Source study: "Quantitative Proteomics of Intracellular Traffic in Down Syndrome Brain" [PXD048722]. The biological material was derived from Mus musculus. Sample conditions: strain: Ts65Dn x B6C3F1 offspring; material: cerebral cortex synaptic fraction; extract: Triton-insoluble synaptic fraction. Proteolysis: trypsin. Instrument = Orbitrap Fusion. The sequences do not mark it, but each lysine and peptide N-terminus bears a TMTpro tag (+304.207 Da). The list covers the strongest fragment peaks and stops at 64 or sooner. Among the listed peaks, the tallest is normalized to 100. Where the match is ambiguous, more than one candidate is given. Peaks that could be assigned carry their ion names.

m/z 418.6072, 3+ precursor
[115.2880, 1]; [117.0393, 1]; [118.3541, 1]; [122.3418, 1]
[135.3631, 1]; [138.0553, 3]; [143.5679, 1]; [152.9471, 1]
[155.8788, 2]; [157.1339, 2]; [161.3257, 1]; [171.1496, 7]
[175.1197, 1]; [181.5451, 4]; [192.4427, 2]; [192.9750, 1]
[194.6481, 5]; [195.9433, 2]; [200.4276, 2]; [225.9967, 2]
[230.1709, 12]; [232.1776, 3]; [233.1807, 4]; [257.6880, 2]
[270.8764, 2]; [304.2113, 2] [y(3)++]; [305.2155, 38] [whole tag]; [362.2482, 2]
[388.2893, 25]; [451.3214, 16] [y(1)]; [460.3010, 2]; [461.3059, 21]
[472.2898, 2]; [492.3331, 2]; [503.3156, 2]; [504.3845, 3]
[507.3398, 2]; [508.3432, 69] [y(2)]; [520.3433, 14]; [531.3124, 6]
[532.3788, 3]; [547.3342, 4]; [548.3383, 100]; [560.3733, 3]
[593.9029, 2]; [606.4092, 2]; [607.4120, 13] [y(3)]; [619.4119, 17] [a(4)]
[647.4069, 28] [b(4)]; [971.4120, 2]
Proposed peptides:
1) AASLVGK | 70%
Precursor neutral mass: 1252.800 Da